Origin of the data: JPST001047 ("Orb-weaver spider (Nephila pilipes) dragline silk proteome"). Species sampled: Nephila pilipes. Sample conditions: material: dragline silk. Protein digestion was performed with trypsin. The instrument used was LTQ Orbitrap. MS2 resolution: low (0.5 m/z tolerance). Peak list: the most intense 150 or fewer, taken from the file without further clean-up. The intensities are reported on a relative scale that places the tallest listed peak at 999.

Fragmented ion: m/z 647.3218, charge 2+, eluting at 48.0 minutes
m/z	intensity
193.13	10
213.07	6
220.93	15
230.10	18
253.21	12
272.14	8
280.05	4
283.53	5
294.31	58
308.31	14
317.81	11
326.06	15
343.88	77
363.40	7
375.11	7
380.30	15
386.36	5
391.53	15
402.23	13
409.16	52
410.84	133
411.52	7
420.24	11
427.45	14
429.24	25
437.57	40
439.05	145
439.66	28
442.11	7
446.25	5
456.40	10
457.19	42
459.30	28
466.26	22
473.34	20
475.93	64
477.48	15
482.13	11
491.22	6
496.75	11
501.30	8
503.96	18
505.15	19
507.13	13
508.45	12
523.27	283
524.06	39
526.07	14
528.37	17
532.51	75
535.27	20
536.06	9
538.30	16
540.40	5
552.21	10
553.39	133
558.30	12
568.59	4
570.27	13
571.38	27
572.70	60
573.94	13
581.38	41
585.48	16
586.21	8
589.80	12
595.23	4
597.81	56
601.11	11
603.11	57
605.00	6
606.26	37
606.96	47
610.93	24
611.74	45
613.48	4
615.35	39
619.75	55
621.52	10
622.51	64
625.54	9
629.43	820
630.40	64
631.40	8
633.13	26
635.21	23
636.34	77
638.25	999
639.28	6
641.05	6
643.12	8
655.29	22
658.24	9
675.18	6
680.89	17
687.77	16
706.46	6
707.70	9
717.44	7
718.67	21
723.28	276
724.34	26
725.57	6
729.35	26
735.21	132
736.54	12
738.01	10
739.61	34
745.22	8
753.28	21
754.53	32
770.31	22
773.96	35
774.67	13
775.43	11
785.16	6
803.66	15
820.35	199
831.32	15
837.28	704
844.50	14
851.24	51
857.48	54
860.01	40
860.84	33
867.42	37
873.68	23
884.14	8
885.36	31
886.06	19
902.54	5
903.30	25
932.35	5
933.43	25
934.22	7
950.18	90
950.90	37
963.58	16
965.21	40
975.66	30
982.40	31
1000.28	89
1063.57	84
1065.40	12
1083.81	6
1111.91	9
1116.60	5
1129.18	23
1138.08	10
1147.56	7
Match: Q(+0.98)TLINSINDM(+15.99)K - almost certain
Monoisotopic mass: 1292.6282 Da
Precursor mass error: +0.6 ppm
Share of listed intensity explained: 49%
Bond coverage: 8 of 10
From protein: Major ampullate spidroin 3B variant 1 (MaSp3B1, A0A8X6QY90)
Location: 65-75
Protein's organism: Nephila pilipes
Order taken from the database: Q1-T2, M10-K11
Identified fragments:
* 409.16 = y3
* 523.27 = y4
* 636.34 = y5
* 723.28 = y6
* 837.28 = y7
* 950.18 = y8
* 1063.57 = y9
* 457.19 = b4
* 571.38 = b5
* 885.36 = b8
* 1000.28 = b9
* 820.35 = y7-17
* 933.43 = y8-17
* 439.05 = b4-18
* 553.39 = b5-18
* 753.28 = b7-18
* 867.42 = b8-18
* 982.40 = b9-18
* 429.24 = a4
* 638.25 = prec-18^2+
* 724.34 = y6 isotope